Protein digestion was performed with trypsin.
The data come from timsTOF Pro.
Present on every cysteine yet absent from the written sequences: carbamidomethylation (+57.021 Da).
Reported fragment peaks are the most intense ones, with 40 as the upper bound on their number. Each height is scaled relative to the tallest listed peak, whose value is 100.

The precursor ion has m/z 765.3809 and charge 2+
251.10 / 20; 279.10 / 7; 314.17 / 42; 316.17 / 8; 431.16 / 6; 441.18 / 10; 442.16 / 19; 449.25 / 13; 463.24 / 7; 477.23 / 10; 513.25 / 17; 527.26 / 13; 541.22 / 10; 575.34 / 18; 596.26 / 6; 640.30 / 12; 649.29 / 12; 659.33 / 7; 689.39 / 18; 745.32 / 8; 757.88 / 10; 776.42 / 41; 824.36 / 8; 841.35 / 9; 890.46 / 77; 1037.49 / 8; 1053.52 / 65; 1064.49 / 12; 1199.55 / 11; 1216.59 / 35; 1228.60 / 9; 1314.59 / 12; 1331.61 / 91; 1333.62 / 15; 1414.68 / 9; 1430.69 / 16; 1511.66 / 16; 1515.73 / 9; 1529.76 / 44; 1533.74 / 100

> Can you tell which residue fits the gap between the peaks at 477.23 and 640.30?
A residue mass of 163.06, that of tyrosine (Y), matches the observed gap of 163.07.

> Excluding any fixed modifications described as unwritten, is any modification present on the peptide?
The answer is no.

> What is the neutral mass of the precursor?
1528.747 Da, obtained as 2 × (m/z − 1.00728).

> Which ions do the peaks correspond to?
y11+ (1331.61), y8+ (890.46), y9+ (1053.52), prec+ (1529.76), b3+ (314.17), y7+ (776.42), y10+ (1216.59), DYY internal (442.16), y5+ (575.34), y6+ (689.39), y12+ (1430.69), y9++ (527.26), y11-NH3+ (1314.59), b5+ (640.30), b4+ (477.23), DY internal (279.10)

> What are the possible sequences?
  VVDYYNSNLDLSK [very strong, 99%]

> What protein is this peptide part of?
DegT/DnrJ/EryC1/StrS aminotransferase (Fjoh_0323, A5FN57), residues 250 to 262.